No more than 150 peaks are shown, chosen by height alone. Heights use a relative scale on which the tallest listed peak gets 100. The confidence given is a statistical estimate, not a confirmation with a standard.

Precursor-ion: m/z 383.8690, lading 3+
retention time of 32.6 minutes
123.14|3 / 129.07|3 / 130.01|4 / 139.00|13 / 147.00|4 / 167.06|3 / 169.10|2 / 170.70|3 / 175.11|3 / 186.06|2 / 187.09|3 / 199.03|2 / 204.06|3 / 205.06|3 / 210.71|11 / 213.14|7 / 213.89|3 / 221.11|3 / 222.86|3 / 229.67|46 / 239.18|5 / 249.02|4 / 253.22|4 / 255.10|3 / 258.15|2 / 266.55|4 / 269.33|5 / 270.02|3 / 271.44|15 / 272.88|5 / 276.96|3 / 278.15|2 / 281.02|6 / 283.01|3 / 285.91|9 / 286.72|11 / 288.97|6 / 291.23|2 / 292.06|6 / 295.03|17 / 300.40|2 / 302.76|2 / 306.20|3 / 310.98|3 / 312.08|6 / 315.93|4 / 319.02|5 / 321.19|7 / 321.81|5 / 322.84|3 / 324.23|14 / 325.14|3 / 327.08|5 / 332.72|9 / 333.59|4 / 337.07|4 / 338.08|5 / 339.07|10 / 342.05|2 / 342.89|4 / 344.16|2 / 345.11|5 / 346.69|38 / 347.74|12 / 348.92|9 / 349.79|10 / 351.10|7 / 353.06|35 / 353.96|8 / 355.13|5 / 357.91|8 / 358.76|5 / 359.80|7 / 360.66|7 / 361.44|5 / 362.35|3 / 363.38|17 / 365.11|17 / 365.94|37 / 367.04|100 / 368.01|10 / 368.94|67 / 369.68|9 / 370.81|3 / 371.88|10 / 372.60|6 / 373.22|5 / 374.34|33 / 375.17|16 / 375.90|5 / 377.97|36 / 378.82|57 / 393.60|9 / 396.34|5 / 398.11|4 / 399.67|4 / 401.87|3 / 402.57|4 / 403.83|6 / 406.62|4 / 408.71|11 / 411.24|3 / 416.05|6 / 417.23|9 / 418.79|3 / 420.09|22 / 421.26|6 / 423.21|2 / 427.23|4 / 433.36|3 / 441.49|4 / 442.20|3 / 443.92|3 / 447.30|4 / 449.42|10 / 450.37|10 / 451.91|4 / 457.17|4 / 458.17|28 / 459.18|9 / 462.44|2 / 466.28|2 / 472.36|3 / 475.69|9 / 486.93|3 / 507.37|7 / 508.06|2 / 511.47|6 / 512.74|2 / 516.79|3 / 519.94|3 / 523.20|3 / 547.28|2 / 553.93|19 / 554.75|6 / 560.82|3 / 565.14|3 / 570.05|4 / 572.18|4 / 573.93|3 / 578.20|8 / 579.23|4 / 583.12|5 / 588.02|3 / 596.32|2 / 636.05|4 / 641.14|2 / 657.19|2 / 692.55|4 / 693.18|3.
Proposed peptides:
1. [+57.0215]-AAHLGANPWR (moderate)
2. AAH[+57.0215]LGANPWR (very weak)
Too few site-determining ions to place the modification firmly.
Observed mass: 1148.585 Da
Peak identities for the leading candidate: 229.67 -> y3++, 346.69 -> b7++, 377.97 -> parent-H2O+++, 458.17 -> y3+, 286.72 -> y4++, 459.18 -> y3+ M+1, 475.69 -> y8++, 129.07 -> b1+, 175.11 -> y1+

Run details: The protease used was trypsin. The peptide ions were fragmented by CID. Fragment m/z values are accurate only to about 0.5.